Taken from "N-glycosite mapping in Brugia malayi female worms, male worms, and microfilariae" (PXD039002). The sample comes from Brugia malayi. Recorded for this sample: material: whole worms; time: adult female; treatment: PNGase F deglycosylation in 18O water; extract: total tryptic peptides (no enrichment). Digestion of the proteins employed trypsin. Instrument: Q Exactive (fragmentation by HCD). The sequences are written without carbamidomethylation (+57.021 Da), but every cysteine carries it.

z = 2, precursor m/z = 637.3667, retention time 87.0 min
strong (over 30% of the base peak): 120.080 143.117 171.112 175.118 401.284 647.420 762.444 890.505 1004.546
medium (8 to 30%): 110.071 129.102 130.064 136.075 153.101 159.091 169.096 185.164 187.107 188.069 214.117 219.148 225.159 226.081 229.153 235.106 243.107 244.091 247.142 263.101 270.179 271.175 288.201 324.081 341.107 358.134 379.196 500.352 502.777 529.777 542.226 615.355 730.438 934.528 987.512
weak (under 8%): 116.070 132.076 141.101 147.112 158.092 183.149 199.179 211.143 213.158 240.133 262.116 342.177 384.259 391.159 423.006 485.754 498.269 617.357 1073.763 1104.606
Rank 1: GLVNQDFVLIR (prob. 0.99)
Molecular formula: C58H96N16O16
Theoretical neutral mass: 1272.7190 Da
Precursor mass error: -0.1 ppm
Backbone bonds with an ion: 9 of 10
Source protein: 60S ribosomal protein L3, putative (bma-rpl-3, A0A158PYZ0)
Protein's organism: Brugia malayi
Precursor neutral mass: 1272.719 Da
Fragment assignments: {"y1": 175.118, "y2": 288.201, "y3": 401.284, "y4": 500.352, "y5": 647.420, "y6": 762.444, "y7": 890.505, "y8": 1004.546, "y8 2+": 502.777, "b2": 171.112, "b3": 270.179, "y1-NH3": 158.092, "y2-NH3": 271.175, "y3-NH3": 384.259, "y8-NH3": 987.512, "b2-H2O": 153.101, "a2": 143.117, "internal-LV-CO": 185.164, "internal-LV": 213.158, "internal-VN": 214.117, "internal-FV-CO": 219.148, "internal-DF-CO": 235.106, "internal-NQ": 243.107, "internal-QD": 244.091, "internal-FV": 247.142, "internal-DF": 263.101, "internal-VNQ": 342.177, "internal-NQD": 358.134, "internal-QDF": 391.159, "Imm-F": 120.080}